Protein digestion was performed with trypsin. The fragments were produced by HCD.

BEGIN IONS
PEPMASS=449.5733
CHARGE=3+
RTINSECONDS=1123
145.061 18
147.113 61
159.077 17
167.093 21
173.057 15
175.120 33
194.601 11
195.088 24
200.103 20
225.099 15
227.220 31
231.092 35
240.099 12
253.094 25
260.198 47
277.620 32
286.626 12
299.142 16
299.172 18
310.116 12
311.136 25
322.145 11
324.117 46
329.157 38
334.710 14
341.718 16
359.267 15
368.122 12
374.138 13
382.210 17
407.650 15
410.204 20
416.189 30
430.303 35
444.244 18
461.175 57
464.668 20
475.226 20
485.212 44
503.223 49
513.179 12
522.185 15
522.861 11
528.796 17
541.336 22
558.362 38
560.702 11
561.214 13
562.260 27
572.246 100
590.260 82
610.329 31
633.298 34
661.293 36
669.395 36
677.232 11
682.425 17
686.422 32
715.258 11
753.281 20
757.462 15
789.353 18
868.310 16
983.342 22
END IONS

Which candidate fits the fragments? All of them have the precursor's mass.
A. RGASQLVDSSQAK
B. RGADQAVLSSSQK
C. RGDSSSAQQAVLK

Best fit: C
The number of matched b and y ions is 1 for A, 1 for B and 13 for C.

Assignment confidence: 99%
Peak labels: y1 = 147.113, y2 = 260.198, y3 = 359.267, y4 = 430.303, y5 = 558.362, y6 = 686.422, y7 = 757.462, b3 = 329.157, b4 = 416.189, b5 = 503.223, b6 = 590.260, b7 = 661.293, b8 = 789.353, y5-NH3 = 541.336, y6-NH3 = 669.395, b5-H2O = 485.212, b6-H2O = 572.246, b6-H2O 2+ = 286.626, b7-H2O 2+ = 322.145, a5 = 475.226, a6 = 562.260, a7 = 633.298, internal GD-CO = 145.061, internal SA = 159.077, internal GD = 173.057, internal AQ = 200.103, internal QAV = 299.172